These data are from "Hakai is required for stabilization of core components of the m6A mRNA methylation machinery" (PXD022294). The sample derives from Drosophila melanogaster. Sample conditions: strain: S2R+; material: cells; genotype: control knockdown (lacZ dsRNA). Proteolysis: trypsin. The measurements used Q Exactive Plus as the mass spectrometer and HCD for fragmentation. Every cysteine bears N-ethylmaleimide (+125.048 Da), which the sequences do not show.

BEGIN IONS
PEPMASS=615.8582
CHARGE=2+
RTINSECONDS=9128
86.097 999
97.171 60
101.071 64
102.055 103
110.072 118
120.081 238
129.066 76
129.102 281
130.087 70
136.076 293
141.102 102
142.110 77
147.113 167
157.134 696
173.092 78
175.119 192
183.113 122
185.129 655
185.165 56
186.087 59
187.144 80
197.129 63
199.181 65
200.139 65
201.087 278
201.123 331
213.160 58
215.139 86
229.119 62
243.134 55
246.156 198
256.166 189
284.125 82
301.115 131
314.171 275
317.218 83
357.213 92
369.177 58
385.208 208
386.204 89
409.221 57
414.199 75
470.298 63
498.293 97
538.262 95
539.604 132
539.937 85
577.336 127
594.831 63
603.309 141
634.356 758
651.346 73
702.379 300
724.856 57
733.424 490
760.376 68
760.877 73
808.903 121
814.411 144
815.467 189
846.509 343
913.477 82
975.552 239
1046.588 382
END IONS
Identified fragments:
| m/z | ion |
|---|---|
| 147.11 | y1 |
| 317.22 | y3 |
| 577.34 | y5 |
| 634.36 | y6 |
| 733.42 | y7 |
| 846.51 | y8 |
| 975.55 | y9 |
| 1046.59 | y10 |
| 185.13 | b2 |
| 256.17 | b3 |
| 385.21 | b4 |
| 498.29 | b5 |
| 129.10 | y1-H2O |
| 130.09 | y1-NH3 |
| 157.13 | a2 |
| 357.21 | a4 |
| 470.30 | a5 |
| 173.09 | internal-AE-CO |
| 185.17 | internal-LV-CO |
| 201.09 | internal-AE |
| 213.16 | internal-LV |
| 215.14 | internal-EL-CO |
| 243.13 | internal-EL |
| 314.17 | internal-LAE |
| 86.10 | imm(L/I) |
| 102.06 | imm(E) |
| 136.08 | imm(Y) |
Best hit: ALAELVGPYGIK
Match confidence: confident
Modifications: none
Monoisotopic mass: 1229.7020 Da
Precursor mass error: -0.1 ppm
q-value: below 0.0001
From protein: Membrane-associated protein Hem (Hem, P55162)
Order not fixed by the main ion series: A1-L2, P8-Y9, G10-I11